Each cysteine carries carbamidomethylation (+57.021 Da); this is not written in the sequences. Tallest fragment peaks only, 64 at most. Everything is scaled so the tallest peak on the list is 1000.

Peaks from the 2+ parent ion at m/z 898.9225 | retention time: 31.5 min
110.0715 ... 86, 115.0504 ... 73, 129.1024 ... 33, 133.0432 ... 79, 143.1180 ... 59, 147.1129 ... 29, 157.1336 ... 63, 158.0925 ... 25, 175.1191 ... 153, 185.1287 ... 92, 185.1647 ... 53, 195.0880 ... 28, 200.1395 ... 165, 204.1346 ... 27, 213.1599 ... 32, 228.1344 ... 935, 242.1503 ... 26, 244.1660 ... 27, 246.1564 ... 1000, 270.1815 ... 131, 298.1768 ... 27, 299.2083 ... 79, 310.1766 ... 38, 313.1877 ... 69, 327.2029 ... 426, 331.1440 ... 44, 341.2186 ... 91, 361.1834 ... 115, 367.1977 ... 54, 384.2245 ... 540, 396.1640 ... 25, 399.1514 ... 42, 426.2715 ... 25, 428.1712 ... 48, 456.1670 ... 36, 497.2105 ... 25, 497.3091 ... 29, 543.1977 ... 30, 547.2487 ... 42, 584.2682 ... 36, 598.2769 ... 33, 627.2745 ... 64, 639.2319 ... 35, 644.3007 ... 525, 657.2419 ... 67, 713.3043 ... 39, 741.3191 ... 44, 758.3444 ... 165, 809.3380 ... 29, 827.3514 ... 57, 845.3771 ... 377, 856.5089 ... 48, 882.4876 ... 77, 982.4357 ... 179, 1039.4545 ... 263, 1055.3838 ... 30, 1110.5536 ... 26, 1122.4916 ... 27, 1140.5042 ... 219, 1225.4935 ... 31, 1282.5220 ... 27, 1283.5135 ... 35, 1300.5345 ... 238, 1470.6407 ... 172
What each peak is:
175.1191 → y1+
246.1564 → y2+
361.1834 → y3+
547.2487 → y5+
644.3007 → y6+
758.3444 → y7+
845.3771 → y8+
982.4357 → y9+
1039.4545 → y10+
1140.5042 → y11+
1300.5345 → y12+
1470.6407 → y14+
115.0504 → b1+
228.1344 → b2+
327.2029 → b3+
384.2245 → b4+
497.3091 → b5+
158.0925 → y1-NH3+
627.2745 → y6-NH3+
741.3191 → y7-NH3+
1122.4916 → y11-H2O+
1282.5220 → y12-H2O+
1283.5135 → y12-NH3+
200.1395 → a2+
299.2083 → a3+
185.1647 → int(LV-CO)
195.0880 → int(GH)
213.1599 → int(LV)
270.1815 → int(LVG)
331.1440 → int(GIC)
396.1640 → int(GHSN)
399.1514 → int(PGED)
456.1670 → int(CTGH)
110.0715 → imm H
133.0432 → imm C(cam)
Proposed sequence: [+43.0058]-ALVGICTGHSNPGEDAR, 99%
Formula: C72H117N25O27S
Precursor mass error: +1.8 ppm
Backbone bonds with an ion: 15 of 16
Taxon: Homo sapiens

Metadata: Species sampled: Homo sapiens. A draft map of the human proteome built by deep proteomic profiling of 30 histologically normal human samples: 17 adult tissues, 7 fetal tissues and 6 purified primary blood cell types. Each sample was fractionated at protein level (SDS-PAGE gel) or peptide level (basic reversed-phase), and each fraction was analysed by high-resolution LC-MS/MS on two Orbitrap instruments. Sample conditions: clinical group: histologically normal; time: adult; material: CD4+ T cells; extract: basic reversed-phase peptide fractionation; method: basic reversed-phase fractionation, LTQ Orbitrap Velos; fraction: 05. Peptides were produced with trypsin as the protease. MS2 fragmentation method: HCD.